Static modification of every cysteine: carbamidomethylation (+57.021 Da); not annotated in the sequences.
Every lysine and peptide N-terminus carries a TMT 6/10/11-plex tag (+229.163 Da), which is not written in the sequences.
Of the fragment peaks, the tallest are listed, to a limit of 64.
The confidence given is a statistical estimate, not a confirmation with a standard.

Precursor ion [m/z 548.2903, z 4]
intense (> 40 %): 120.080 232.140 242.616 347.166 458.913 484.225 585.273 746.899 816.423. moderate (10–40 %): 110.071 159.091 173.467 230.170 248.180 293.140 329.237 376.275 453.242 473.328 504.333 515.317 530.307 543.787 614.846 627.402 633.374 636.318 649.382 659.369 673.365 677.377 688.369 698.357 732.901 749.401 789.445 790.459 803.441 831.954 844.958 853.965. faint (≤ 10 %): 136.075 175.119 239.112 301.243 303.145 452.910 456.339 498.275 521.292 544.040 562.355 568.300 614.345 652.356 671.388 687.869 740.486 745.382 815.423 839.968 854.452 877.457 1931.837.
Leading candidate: VWWDYRPLFLTHN(deam)GR
Match confidence: 0.99
Runners-up: none
Formula: C102[13C]4H149N26[15N]O24; Monoisotopic mass: 2189.1373 Da; Mass error: -2.4 ppm; Bond coverage: 12 of 14; Protein match: Lactose permease-like protein (CTHT_0055680, G0SC27); Protein positions: 300-314; Taxon: Chaetomium thermophilum
Assignments:
110.071,imm(H)
120.080,imm(F)
136.075,imm(Y)
159.091,imm(W)
175.119,y1
230.170,tag ion
232.140,y2
239.112,TH internal
242.616,y4²⁺
293.140,y5²⁺
301.243,a1
329.237,b1
347.166,y3
458.913,y11³⁺
484.225,y4
515.317,b2
530.307,YRPL internal
543.787,parent-H2O⁴⁺
544.040,parent-H2O⁴⁺ iso1
568.300,b6²⁺
585.273,y5
673.365,b8²⁺
687.869,y11²⁺
688.369,y11²⁺ iso1
698.357,y6
745.382,y12²⁺
746.899,b9²⁺
803.441,b10²⁺
816.423,b4
844.958,b11-H2O²⁺
853.965,b11²⁺

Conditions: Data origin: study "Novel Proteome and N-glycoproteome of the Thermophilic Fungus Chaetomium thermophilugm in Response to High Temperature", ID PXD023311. Sample species: Thermochaetoides thermophila. Conditions of this sample: strain: CGMCC 3.17990; material: mycelium; medium: CCM medium; time: 3 days growth; temperature: 30, 50 and 55 °C mixed in one TMT set; fraction: 15. Peptides were produced with trypsin as the protease. The instrument in this experiment was Q Exactive Plus; ions were fragmented by HCD.